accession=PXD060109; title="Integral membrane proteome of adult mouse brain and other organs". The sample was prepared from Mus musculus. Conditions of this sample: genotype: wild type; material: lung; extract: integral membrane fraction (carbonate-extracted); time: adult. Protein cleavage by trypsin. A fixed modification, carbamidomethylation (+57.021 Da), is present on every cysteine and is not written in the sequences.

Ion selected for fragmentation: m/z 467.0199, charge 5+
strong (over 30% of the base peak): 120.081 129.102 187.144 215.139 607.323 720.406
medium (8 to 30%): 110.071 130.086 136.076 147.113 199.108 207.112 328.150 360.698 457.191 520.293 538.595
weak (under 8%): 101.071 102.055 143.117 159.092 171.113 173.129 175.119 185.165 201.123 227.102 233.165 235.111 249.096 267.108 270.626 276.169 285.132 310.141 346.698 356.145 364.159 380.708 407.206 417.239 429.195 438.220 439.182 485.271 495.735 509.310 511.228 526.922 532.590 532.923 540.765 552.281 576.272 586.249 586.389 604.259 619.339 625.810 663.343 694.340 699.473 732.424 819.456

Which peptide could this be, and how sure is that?
TPQ(+0.98)EFNPEHFLDDNHSFKK [almost certain, 99%]

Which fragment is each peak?
147.113 = y1 +K, 509.310 = y4 +SFK, 380.708 = y6 2+ +NH, 438.220 = y7 2+ +D, 495.735 = y8 2+ +D, 552.281 = y9 2+ +L, 625.810 = y10 2+ +F, 694.340 = y11 2+ +H, 538.595 = y13 3+ +PE, 199.108 = b2 +TP, 328.150 = b3 +Q(+0.98), 457.191 = b4 +E, 604.259 = b5 +F, 129.102 = y1-H2O, 130.086 = y1-NH3, 310.141 = b3-H2O, 439.182 = b4-H2O, 586.249 = b5-H2O, 171.113 = a2, 429.195 = a4, 356.145 = int(PQ(+0.98)E), 364.159 = int(PEH), 511.228 = int(PEHF), 102.055 = E immonium, 110.071 = H immonium, 120.081 = F immonium